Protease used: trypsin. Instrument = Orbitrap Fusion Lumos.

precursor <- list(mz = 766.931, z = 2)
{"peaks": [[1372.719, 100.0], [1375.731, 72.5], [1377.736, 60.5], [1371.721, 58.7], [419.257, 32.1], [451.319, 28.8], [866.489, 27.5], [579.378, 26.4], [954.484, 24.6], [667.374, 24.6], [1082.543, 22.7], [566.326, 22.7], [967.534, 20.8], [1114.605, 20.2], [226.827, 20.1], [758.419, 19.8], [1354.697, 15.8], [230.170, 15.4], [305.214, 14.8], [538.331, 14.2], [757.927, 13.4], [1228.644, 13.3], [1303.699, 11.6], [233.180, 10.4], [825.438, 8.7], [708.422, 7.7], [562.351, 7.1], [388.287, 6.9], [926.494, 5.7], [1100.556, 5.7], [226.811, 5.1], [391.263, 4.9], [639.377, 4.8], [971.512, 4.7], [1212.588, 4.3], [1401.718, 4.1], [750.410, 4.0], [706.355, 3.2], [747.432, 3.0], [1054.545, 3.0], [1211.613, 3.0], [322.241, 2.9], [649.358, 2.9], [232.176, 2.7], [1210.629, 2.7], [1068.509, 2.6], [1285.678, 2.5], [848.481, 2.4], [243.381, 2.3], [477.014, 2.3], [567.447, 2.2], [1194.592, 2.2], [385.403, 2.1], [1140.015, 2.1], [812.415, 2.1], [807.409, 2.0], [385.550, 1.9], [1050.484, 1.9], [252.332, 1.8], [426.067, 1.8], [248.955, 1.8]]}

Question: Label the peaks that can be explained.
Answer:
- 451.319: y(1) +K[TMTpro]
- 579.378: y(2) +Q
- 708.422: y(3) +E
- 866.489: y(5) +TG
- 967.534: y(6) +T
- 1114.605: y(7) +F
- 419.257: b(1) +[TMTpro]-N
- 566.326: b(2) +F
- 667.374: b(3) +T
- 825.438: b(5) +TG
- 954.484: b(6) +E
- 1082.543: b(7) +Q
- 562.351: y(2)-NH3
- 747.432: y(4)-H2O
- 848.481: y(5)-H2O
- 649.358: b(3)-H2O
- 750.410: b(4)-H2O
- 391.263: a(1)
- 538.331: a(2)
- 639.377: a(3)
- 926.494: a(6)
- 1054.545: a(7)
- 757.927: precursor-H2O++
- 758.419: precursor-NH3++
- 305.214: intact tag

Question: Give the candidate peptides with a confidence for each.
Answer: [TMTpro]-NFTTGEQK[TMTpro]
Estimated confidence: 99%

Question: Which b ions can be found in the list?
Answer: b1, b2, b3, b5, b6 and b7.

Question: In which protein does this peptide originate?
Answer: Histidine--tRNA ligase (hisS, P60913), residues 395 to 402.

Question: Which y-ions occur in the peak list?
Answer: y1, y2, y3, y5, y6 and y7.

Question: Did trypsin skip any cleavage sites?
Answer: Zero missed sites.